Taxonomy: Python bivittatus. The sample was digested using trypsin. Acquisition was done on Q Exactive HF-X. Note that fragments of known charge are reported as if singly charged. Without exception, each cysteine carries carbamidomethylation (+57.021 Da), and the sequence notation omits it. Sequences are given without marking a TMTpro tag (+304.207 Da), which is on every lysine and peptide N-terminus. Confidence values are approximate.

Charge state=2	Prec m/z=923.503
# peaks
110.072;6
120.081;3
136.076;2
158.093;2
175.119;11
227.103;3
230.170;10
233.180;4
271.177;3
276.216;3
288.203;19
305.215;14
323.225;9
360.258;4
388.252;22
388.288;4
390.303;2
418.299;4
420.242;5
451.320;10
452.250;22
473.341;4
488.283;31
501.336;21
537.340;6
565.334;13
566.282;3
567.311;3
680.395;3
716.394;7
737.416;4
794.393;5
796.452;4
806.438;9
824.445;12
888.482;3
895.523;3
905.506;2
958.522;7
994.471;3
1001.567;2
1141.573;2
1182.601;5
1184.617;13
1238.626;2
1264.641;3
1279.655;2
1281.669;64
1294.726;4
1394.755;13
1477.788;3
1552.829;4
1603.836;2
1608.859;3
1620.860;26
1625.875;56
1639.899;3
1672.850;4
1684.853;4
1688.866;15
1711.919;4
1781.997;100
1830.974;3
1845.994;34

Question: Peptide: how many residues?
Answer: Length: 13 residues.

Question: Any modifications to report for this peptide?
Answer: Yes, list oxidation on M1.

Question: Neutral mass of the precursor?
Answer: The neutral mass is 1844.991 Da, from (m/z − 1.00728) × 2.

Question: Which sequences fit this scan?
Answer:
1. M[Oxidation]LPPEIELDAELR (confidence 0.99)

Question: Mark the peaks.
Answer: 1281.669 -> y(11); 1845.994 -> p; 488.283 -> y(4); 452.250 -> b(1); 501.336 -> b(2)-64; 288.203 -> y(2); 305.215 -> whole tag; 1184.617 -> y(10); 565.334 -> b(2); 1394.755 -> y(12); 175.119 -> y(1); 958.522 -> y(8); 716.394 -> y(6); 537.340 -> a(2); 1294.726 -> b(9)-64; 1264.641 -> y(11)-17; 566.282 -> int. PPEIE; 271.177 -> y(2)-17; 888.482 -> b(5); 158.093 -> y(1)-17; 1001.567 -> b(6)

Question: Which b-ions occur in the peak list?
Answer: b1, b2, b5 and b6.

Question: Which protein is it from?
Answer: Titin (TTN, A0A9F5I8Y1), residues 21149 to 21161.

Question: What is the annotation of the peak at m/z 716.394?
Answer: m/z 716.394 is due to y(6), that is, the last 6 residues (LDAELR), charge 1+.

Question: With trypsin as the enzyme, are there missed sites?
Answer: Missed sites: 0.